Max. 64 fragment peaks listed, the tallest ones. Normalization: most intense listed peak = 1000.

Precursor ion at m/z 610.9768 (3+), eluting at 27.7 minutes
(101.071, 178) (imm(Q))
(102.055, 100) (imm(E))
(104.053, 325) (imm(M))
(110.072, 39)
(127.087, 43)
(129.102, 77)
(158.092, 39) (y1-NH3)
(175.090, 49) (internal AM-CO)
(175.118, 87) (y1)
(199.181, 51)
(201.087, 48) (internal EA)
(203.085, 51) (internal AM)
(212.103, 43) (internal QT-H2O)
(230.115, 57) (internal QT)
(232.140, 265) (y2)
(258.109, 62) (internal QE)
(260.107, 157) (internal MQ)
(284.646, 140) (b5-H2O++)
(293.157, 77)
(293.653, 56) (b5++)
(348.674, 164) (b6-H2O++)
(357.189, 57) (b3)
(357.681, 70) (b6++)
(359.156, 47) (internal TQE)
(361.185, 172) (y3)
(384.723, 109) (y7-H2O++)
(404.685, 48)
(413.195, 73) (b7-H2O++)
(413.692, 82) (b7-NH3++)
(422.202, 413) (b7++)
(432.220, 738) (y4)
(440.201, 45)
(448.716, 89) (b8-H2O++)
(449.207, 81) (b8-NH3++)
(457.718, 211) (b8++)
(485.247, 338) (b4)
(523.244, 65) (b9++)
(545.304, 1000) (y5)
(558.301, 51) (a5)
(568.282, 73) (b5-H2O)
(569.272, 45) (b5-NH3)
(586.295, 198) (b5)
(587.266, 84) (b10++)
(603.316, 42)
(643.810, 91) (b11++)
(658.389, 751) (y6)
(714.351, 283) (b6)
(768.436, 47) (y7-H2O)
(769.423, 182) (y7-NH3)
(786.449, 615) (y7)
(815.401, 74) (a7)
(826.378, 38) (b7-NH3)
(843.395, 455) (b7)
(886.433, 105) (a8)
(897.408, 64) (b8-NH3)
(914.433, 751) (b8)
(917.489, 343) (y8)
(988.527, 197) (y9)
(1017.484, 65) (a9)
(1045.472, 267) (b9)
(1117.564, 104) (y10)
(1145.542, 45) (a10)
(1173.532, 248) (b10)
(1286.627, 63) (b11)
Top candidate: REAQTQEAMQLLAEGR (0.99)
PTMs: none; Monoisotopic mass: 1829.9054 Da; Error: +1.7 ppm; Explained intensity: 96%; Bond coverage: 13 of 15; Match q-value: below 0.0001; Protein: Type II and III secretion system protein (Amuc_1098, B2UR39); Position in protein: 64-79; Taxon: Akkermansia muciniphila; Order taken from the database: R1-A3

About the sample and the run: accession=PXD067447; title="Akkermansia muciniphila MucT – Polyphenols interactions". The sample is from Akkermansia muciniphila ATCC BAA-835. The sample: strain: MucT (ATCC BAA-835); material: cells; medium: basal medium; treatment: vehicle control; time: 12 h. The proteins had been digested by trypsin. The peptide ions were fragmented by HCD; the mass spectrometer was Orbitrap Exploris 480.